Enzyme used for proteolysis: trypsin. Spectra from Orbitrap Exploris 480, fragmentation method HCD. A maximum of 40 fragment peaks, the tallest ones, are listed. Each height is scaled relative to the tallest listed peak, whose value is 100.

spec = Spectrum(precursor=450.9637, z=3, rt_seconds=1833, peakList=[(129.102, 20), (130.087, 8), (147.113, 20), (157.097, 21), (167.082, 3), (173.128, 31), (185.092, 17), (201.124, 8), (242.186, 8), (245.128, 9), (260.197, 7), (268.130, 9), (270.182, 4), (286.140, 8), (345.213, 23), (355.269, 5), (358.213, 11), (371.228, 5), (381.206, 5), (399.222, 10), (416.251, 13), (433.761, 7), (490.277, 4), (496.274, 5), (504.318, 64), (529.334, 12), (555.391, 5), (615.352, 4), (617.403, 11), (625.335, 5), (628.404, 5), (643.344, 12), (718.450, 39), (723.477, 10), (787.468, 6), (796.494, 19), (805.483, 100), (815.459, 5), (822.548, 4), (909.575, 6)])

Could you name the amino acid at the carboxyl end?
Residue: lysine (K).

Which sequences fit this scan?
TVLKLPAVLAPTK [very strong]

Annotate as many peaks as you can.
147.11,y1
345.21,y3
416.25,y4
529.33,y5
628.40,y6
796.49,y8
909.58,y9
201.12,b2
555.39,b5
723.48,b7
822.55,b8
129.10,y1-18
130.09,y1-17
399.22,y4-17
173.13,a2
355.27,int LKL

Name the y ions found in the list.
y1, y3, y4, y5, y6, y8 and y9.

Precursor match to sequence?
Against the calculated m/z of 450.9622, the error is +3.4 ppm.

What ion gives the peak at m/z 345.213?
m/z 345.213 is labelled y3, which refers to the last 3 residues (PTK), charge 1+.